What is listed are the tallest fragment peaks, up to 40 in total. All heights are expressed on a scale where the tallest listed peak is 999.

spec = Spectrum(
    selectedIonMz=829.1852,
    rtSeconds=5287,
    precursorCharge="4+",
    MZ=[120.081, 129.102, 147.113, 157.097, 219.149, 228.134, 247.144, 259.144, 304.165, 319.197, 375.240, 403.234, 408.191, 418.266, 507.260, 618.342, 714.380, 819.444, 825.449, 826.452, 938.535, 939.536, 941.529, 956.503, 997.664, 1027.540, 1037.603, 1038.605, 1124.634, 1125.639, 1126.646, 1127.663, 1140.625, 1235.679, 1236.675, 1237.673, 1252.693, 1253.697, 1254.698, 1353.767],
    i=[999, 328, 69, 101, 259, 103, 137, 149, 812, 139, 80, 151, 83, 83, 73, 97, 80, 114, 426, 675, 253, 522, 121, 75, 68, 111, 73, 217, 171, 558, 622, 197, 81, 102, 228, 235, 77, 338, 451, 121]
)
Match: VKFEDIKDWSDLVTPQGIMGIFAKPDHVK, probability 60%; none of these, probability 40%
Annotated peaks: y1+ at 147.11 | y8+ at 941.53 | y15++ at 819.44 | b3+ at 375.24 | y1-H2O+ at 129.10 | b6-H2O+ at 714.38 | b18-H2O++ at 1027.54 | imm. F at 120.08
Looks chimeric with: GVFVQSVLPYFVATK, charge 2, m/z 827.97; its peaks: b2+ at 157.10 | b3+ at 304.17 | y3+ at 319.20 | b4+ at 403.23 | y4+ at 418.27 | y7+ at 825.45 | y8+ at 938.54 | y9+ at 1037.60 | y10+ at 1124.63 | y11+ at 1252.69

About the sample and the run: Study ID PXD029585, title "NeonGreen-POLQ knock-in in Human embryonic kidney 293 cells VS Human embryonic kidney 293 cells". Material from Homo sapiens was analysed. Pull-down of endogenously NeonGreen-tagged DNA polymerase theta (Polθ) from nuclear extracts of HEK-293T knock-in cells to identify its binding partners, compared with the same beads incubated in extracts of untagged parental HEK cells. The study addresses how Polθ repairs DNA double-strand breaks in mitosis and interacts with homologous recombination proteins; three independent experiments were analysed. Sample conditions: strain: HEK-293T; material: nuclear extract; extract: mNeonGreen-Trap immunoprecipitation. The digest was prepared with trypsin. Fragmentation was carried out by HCD, with Orbitrap Exploris 480 as the instrument.